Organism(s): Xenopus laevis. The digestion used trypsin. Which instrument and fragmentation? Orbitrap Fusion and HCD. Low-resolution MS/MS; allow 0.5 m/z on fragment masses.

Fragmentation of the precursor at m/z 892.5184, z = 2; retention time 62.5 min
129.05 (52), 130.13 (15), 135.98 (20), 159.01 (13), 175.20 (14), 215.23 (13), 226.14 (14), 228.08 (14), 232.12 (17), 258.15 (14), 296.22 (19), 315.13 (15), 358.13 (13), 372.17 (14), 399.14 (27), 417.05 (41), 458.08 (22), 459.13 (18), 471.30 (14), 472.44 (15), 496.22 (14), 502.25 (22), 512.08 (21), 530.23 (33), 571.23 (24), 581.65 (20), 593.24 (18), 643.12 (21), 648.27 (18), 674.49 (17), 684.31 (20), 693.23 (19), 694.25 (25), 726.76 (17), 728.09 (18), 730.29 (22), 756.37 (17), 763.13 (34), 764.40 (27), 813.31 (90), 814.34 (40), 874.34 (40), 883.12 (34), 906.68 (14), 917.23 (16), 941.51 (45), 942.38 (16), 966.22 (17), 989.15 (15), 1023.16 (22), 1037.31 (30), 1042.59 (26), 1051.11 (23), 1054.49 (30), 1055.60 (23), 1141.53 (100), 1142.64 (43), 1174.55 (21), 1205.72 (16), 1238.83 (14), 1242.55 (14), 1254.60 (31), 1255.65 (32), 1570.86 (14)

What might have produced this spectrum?
ITDSLISLKGPNSIIGR (confidence 99%)

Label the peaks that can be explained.
m/z 1141.53: y11
m/z 813.31: y8
m/z 941.51: y9
m/z 1142.64: y11 iso1
m/z 417.05: b4
m/z 814.34: y8 iso1
m/z 883.12: prec-H2O^2+
m/z 530.23: b5
m/z 1254.60: y12
m/z 1054.49: y10
m/z 399.14: b4-H2O
m/z 571.23: y11^2+
m/z 1055.60: y10 iso1
m/z 730.29: b7
m/z 458.08: y4
m/z 502.25: a5
m/z 512.08: b5-H2O
m/z 643.12: b6
m/z 684.31: y13^2+
m/z 728.09: y14^2+
m/z 232.12: y2
m/z 756.37: y7
m/z 942.38: y9 iso1
m/z 471.30: y9^2+